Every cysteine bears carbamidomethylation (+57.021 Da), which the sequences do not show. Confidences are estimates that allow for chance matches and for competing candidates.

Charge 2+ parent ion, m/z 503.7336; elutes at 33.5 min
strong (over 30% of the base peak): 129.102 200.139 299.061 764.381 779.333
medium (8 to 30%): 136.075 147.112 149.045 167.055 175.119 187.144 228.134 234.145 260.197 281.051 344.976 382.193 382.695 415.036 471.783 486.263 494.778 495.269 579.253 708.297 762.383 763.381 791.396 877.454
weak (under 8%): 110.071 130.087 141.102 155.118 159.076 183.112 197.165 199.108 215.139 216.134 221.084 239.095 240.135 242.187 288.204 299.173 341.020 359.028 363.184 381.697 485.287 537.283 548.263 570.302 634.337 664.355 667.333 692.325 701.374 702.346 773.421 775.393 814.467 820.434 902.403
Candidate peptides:
#1 NLAESEGMR: 0.99
Formula: C39H67N13O16S
Theoretical neutral mass: 1005.4549 Da
Backbone bonds with an ion: 5 of 8
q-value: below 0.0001
Protein match: Xaa-Pro aminopeptidase 1 (Xpnpep1, A0A8C2MYB7)
Position in protein: 371-379
Neutral mass: 1005.453 Da
What each peak is:
| m/z | ion |
|---|---|
| 175.12 | y1 |
| 200.14 | a2 |
| 228.13 | b2 |
| 299.17 | b3 |
| 363.18 | y3 |
| 579.25 | y5 |
| 708.30 | y6 |
| 779.33 | y7 |

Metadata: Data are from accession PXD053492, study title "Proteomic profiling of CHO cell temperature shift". Sample from Cricetulus griseus. Experimental condition: strain: CHO-K1 (monoclonal antibody producing); material: cells; medium: SFM-II; treatment: 37 °C (no shift). Digestion of the proteins employed trypsin. The fragmentation method was HCD, and the measurements were made on Orbitrap Eclipse.